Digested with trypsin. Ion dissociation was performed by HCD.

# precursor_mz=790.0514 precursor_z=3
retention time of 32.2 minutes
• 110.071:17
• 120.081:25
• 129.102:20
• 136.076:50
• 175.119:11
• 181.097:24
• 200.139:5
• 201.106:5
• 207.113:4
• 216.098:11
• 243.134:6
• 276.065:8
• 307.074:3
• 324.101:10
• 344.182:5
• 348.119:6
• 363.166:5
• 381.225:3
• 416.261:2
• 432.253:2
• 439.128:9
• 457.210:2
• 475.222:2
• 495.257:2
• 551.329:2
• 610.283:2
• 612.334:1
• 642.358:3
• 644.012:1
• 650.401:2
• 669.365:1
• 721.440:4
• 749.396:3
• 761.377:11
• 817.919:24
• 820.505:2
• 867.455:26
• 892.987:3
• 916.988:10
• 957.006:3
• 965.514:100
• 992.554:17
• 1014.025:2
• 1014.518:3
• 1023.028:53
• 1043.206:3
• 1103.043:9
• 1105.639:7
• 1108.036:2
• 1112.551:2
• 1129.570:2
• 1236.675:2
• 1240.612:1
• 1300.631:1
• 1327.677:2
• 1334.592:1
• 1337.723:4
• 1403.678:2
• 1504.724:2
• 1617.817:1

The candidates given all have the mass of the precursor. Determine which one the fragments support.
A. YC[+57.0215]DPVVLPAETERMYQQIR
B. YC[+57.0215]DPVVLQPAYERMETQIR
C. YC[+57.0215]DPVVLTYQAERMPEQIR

C: YC[+57.0215]DPVVLTYQAERMPEQIR. A count of matched b and y ions gives 11 for A, 11 for B and 13 for C.

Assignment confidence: 0.99
What each peak is:
ion	m/z
imm. Y	136.076
y1	175.119
int. C[+57.0215]D	276.065
b2	324.101
int. YQA	363.166
y3	416.261
b3	439.128
y5	642.358
y16^3	644.012
y12^2	761.377
y13^2	817.919
y14^2	867.455
y15^2	916.988
y16-17^2	957.006
y16^2	965.514
y17-18^2	1014.025
y17-17^2	1014.518
y17^2	1023.028
y18^2	1103.043
y9-17	1112.551
y9	1129.570
y10-17	1240.612
y11-17	1403.678
y12-17	1504.724
y13-17	1617.817